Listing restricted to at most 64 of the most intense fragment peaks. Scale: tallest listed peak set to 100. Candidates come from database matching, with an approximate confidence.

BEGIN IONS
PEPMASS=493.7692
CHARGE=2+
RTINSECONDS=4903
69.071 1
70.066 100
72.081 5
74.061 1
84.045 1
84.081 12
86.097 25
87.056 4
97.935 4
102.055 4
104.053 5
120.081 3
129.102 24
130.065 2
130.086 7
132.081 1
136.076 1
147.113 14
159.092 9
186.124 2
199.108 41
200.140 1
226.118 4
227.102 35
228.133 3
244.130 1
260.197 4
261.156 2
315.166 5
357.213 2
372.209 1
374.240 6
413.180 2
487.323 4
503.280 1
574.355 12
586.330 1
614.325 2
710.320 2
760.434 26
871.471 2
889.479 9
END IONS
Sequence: PEWSLNIK
Conf.: very high
Chemical formula: C46H71N11O13 | Error: +0.6 ppm | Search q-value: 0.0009 | Protein: Vitellogenin (NEMVEDRAFT_v1g205229, A7S177) | Organism: Nematostella vectensis | Observed mass: 985.524 Da
Peaks accounted for:
- imm. P, 70.066
- imm. E-H2O, 84.045
- imm. K-NH3, 84.081
- imm. L/I, 86.097
- imm. N, 87.056
- imm. E, 102.055
- y1-H2O, 129.102
- y1-NH3, 130.086
- y1, 147.113
- imm. W, 159.092
- a2, 199.108
- int(LN-CO), 200.140
- b2, 227.102
- int(LN), 228.133
- y2, 260.197
- int(SLN), 315.166
- y3-NH3, 357.213
- y6-NH3++, 372.209
- y3, 374.240
- b3, 413.180
- y4, 487.323
- y5, 574.355
- b6-NH3, 710.320
- y6, 760.434
- y7-H2O, 871.471
- y7, 889.479

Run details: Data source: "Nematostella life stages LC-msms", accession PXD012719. The sample originates from Nematostella vectensis. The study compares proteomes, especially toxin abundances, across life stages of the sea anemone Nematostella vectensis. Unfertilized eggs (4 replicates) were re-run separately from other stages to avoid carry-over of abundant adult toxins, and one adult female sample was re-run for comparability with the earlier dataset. Enzymatic digestion was performed using trypsin. Measured on Q Exactive (HCD).